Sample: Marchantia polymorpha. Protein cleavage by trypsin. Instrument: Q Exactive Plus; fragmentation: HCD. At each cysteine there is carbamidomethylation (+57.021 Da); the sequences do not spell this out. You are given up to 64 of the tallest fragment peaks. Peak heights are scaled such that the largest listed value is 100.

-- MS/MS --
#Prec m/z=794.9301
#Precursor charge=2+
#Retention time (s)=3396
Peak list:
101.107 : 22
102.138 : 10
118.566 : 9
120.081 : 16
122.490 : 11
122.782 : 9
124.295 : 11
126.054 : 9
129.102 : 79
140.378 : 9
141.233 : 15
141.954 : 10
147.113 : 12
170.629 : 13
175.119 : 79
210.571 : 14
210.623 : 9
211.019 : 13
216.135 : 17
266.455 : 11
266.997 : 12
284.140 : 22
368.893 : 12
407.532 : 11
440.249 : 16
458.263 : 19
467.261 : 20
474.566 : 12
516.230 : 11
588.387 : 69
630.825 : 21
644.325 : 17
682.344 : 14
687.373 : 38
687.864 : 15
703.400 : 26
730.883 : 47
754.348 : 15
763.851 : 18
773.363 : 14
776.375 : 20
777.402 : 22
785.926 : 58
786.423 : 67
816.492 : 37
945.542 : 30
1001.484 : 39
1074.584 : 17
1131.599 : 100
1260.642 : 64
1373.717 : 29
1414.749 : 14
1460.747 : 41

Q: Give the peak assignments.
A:
175.119	y1
588.387	y5
703.400	y6
816.492	y7
945.542	y8
1074.584	y9
1131.599	y10
1260.642	y11
630.825	y11++
1373.717	y12
687.373	y12++
1460.747	y13
730.883	y13++
216.135	b2
458.263	b4
644.325	b6
773.363	b7
1001.484	b9
1414.749	b13
440.249	b4-H2O
101.107	a1
785.926	prec-H2O++
786.423	prec-NH3++

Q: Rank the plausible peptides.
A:
#1 KSLEGEELDALTKR (99%)

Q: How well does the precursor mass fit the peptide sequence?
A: Against the calculated m/z of 794.9307, the error is -0.7 ppm.

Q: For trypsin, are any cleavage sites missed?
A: After K1 and K13; 2 in total.

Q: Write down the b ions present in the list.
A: b2, b4, b6, b7, b9 and b13.